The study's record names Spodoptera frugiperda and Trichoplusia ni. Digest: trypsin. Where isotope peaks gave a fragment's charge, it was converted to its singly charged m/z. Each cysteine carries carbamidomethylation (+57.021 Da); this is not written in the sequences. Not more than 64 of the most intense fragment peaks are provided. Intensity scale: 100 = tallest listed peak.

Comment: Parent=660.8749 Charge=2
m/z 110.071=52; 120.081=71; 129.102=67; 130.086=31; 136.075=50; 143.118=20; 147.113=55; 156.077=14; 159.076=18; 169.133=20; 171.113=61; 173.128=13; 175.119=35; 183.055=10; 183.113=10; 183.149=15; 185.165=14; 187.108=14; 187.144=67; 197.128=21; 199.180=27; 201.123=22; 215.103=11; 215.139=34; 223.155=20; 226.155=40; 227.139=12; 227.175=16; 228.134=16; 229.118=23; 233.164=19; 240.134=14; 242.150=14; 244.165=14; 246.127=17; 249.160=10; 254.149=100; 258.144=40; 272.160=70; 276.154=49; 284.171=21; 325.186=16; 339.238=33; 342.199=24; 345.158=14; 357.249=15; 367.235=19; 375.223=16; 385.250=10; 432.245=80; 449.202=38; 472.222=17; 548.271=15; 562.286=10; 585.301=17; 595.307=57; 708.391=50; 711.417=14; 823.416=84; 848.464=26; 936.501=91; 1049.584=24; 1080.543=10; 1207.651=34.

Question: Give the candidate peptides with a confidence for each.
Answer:
  IGTLLDLYGVEK - 99%

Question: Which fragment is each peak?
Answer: 147.113 -> y1 +K; 276.154 -> y2 +E; 375.223 -> y3 +V; 432.245 -> y4 +G; 595.307 -> y5 +Y; 708.391 -> y6 +L; 823.416 -> y7 +D; 936.501 -> y8 +L; 1049.584 -> y9 +L; 1207.651 -> y11 +GT; 171.113 -> b2 +IG; 272.160 -> b3 +T; 129.102 -> y1-H2O; 130.086 -> y1-NH3; 258.144 -> y2-H2O; 254.149 -> b3-H2O; 367.235 -> b4-H2O; 143.118 -> a2; 244.165 -> a3; 159.076 -> internal-GT; 187.144 -> internal-TL-CO; 197.128 -> internal-TL-H2O; 199.180 -> internal-LL-CO; 201.123 -> internal-LD-CO; 215.139 -> internal-TL; 227.175 -> internal-LL; 229.118 -> internal-LD; 342.199 -> internal-LLD; 449.202 -> internal-DLYG; 136.075 -> imm Y